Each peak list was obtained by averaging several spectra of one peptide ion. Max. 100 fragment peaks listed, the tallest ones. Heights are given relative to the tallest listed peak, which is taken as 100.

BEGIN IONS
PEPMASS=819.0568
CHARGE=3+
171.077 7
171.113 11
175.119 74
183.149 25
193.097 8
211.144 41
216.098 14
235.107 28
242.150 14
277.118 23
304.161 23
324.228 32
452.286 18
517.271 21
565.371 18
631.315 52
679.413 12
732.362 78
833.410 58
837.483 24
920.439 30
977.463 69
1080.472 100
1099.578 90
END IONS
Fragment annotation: 175.119 y_1, 183.149 a_2, 211.144 b_2, 216.098 internal-TN, 242.150 internal-LQ, 277.118 internal-FE, 304.161 y_2, 324.228 b_3, 452.286 internal-PLLQ, 517.271 y_4, 565.371 b_5, 631.315 y_5, 679.413 b_6, 732.362 y_6, 833.410 y_7, 837.483 b_8, 920.439 y_8, 977.463 y_9, 1080.472 y_10, 1099.578 b_10
Proposed sequence: IPLLQNGTFDFECGSTTNNVER
Reliability: very high
Matched intensity: 94%
Backbone bonds with an ion: 15 of 21
Protein: Glutamate/aspartate import solute-binding protein (gltI, P37902)
Residues the ladder does not order: I1-P2, L4-Q5, G7-T8, F9-D10, F11-E12, N19-V20

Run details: The biological source of the sample is Escherichia coli. How were the ions fragmented? By HCD.